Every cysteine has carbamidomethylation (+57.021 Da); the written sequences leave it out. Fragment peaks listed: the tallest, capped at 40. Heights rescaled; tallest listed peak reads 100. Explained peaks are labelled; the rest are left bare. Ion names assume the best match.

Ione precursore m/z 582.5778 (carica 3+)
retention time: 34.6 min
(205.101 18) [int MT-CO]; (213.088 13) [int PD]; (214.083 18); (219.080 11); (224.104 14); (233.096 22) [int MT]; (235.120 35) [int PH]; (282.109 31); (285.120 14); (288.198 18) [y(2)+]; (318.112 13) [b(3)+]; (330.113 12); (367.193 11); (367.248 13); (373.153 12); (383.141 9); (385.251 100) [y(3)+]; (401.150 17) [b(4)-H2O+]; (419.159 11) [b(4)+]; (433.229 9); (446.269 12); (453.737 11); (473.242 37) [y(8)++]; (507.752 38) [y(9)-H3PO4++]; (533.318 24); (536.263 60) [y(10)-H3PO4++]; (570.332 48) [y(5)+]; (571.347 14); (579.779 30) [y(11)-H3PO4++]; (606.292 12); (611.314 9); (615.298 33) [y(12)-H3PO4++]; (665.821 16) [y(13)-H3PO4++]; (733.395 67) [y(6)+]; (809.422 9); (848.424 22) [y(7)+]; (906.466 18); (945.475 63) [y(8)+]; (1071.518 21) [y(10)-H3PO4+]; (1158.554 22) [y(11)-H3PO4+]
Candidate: ADMTASGS(ph)PDYGQPHK(+4) - very strong
Mods: phosphorylation on S8 and a SILAC label on K16
Molecular formula: C69H101[2H]4N20O29PS
Calculated monoisotopic mass: 1744.7066 Da
Precursor mass error: +2.9 ppm
Share of listed intensity explained: 73%
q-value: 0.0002
From protein: Friend leukemia integration 1 transcription factor (FLI1, Q01543)

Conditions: Organism: Homo sapiens. Experimental condition: strain: Jurkat (CD22BBz CAR clone) co-incubated with NALM6; material: cells; time: 15 min co-incubation; extract: phosphopeptides (TiO2 and Fe-NTA enrichment); fraction: high pH fraction 11. enzyme=trypsin. Recorded with HCD fragmentation (instrument: Q Exactive HF-X).